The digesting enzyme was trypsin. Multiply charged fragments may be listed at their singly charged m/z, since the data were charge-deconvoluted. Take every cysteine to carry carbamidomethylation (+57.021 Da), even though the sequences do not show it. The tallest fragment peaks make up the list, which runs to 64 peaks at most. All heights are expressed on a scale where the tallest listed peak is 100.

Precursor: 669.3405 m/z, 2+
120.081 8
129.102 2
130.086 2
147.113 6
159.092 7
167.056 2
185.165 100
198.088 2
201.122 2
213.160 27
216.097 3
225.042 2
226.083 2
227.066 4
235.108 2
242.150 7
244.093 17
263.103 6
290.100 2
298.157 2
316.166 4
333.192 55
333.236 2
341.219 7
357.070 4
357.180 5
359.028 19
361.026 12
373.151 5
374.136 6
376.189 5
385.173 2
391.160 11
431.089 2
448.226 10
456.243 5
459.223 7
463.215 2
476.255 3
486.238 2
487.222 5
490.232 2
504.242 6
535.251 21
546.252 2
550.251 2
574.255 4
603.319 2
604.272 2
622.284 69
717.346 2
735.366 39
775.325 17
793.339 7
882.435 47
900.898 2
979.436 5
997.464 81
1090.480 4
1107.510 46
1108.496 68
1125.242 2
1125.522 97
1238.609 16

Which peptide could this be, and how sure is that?
1. VIQDFLSSDWK (prob. 99%)

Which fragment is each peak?
120.081,imm. F
129.102,y1-H2O
130.086,y1-NH3
147.113,y1
159.092,imm. W
185.165,a2
201.122,LS internal
213.160,b2
216.097,QD-CO internal
235.108,DF-CO internal
242.150,IQ internal
244.093,QD internal
263.103,DF internal
290.100,SSD internal
316.166,y2-NH3
333.192,y2
341.219,b3
357.180,IQD internal
376.189,DFL internal
391.160,QDF internal
448.226,y3
456.243,b4
490.232,y8-H2O++
504.242,IQDF internal
535.251,y4
603.319,b5
604.272,y5-H2O
622.284,y5
735.366,y6
882.435,y7
997.464,y8
1107.510,y9-H2O
1108.496,y9-NH3
1125.522,y9
1238.609,y10

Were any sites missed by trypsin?
It has none.

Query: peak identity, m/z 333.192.
The signal at m/z 333.192 is annotated y2: the last 2 residues (WK), charge 1+.

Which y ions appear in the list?
y1, y2, y3, y4, y5, y6, y7, y8, y9 and y10.